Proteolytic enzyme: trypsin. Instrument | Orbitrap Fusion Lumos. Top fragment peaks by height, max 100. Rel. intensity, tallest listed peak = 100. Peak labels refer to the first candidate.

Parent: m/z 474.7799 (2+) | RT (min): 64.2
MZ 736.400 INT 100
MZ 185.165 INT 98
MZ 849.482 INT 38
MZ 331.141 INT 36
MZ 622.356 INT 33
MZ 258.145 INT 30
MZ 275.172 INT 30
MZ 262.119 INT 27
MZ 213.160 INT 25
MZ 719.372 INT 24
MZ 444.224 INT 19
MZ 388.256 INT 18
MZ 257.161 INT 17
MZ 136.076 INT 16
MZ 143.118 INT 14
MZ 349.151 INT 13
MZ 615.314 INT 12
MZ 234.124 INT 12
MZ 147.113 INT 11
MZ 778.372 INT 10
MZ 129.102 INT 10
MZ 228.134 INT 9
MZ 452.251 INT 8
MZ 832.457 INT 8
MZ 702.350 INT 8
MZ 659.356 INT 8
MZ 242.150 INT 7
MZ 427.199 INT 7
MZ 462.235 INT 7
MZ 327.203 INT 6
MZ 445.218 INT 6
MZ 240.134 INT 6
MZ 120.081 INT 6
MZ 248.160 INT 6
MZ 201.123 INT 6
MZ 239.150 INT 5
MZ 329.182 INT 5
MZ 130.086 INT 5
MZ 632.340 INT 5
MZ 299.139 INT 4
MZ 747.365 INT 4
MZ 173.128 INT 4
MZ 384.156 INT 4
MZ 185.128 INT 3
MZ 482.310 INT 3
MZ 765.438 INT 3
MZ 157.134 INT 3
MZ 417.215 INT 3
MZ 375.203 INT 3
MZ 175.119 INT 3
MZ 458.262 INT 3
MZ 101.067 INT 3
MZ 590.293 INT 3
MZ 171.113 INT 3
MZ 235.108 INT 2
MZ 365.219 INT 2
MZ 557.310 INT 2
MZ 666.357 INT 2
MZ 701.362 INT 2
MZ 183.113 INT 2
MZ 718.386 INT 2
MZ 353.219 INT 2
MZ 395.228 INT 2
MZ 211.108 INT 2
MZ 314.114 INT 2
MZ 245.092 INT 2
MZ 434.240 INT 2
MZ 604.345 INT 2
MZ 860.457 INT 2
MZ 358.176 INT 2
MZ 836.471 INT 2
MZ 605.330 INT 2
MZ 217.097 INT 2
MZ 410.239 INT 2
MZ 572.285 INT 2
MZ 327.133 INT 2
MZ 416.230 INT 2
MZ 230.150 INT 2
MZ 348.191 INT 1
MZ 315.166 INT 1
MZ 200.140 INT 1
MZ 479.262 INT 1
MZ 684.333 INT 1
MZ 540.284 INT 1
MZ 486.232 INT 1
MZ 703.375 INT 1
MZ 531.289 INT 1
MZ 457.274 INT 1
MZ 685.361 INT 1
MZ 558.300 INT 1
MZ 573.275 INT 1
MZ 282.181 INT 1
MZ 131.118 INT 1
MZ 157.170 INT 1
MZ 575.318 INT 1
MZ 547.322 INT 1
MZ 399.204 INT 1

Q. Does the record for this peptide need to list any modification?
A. None to report.

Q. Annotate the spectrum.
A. 147.113 y1 +K | 275.172 y2 +Q | 388.256 y3 +I | 622.356 y5 +FS | 736.400 y6 +N | 849.482 y7 +L | 213.160 b2 +VL | 327.203 b3 +N | 129.102 y1-18 | 130.086 y1-17 | 257.161 y2-18 | 258.145 y2-17 | 457.274 y4-18 | 458.262 y4-17 | 604.345 y5-18 | 605.330 y5-17 | 718.386 y6-18 | 719.372 y6-17 | 832.457 y7-17 | 185.165 a2 | 173.128 internal-SI-28 | 183.113 internal-SI-18 | 200.140 internal-LN-28 | 201.123 internal-SI | 217.097 internal-FS-18 | 228.134 internal-LN | 234.124 internal-NF-28 | 235.108 internal-FS | 242.150 internal-IQ | 262.119 internal-NF | 329.182 internal-SIQ | 331.141 internal-NFS-18 | 348.191 internal-FSI | 349.151 internal-NFS | 375.203 internal-LNF | 462.235 internal-LNFS | 120.081 Imm-F

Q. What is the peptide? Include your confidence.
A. VLNFSIQK [99%]
Likely co-fragmented peptide: GLYYGFTK (2+), giving 171.113 b2 | 248.160 y2 | 395.228 y3 | 452.251 y4 | 615.314 y5 | 778.372 y6